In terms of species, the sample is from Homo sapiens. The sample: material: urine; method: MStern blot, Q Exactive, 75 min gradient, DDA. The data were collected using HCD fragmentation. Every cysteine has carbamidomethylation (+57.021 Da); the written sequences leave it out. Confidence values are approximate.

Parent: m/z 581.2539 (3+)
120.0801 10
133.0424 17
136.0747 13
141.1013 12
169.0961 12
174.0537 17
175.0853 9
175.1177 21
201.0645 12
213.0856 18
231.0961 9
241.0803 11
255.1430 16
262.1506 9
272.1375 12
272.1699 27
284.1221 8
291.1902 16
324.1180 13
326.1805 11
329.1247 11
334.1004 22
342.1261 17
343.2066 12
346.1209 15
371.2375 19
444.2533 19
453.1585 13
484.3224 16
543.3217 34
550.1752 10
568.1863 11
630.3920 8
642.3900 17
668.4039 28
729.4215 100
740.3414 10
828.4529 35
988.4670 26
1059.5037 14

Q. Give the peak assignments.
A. 175.1177: y(1), 272.1699: y(2), 371.2375: y(3), 484.3224: y(4), 291.1902: y(5)++, 668.4039: y(6), 988.4670: y(8), 1059.5037: y(9), 241.0803: b(2), 342.1261: b(3), 255.1430: y(2)-NH3, 324.1180: b(3)-H2O, 453.1585: b(4)-H2O, 568.1863: b(5)-H2O, 213.0856: a(2), 141.1013: internal-PA-CO, 169.0961: internal-PA, 231.0961: internal-ET, 284.1221: internal-DPA, 329.1247: internal-PAC, 346.1209: internal-TED, 133.0424: imm. C(cam)

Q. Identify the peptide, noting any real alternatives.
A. (-17.03)-QETEDPACCSPIVPR (very high)

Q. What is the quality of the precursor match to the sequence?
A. The m/z should be 581.2555 in theory, so the error is -2.8 ppm.